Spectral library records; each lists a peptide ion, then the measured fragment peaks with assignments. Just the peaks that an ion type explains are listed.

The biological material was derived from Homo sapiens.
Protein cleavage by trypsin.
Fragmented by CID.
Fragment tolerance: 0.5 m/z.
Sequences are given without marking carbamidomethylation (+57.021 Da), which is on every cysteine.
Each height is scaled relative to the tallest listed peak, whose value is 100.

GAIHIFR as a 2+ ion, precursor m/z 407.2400
242.29|13 b3;286.92|100 y4^2;322.32|27 y2;343.18|73 y5^2;361.28|19 b4-18;379.41|47 b4;435.35|49 y3;436.31|9 y3 M+1;492.38|20 b5;572.40|57 y4
Match confidence: good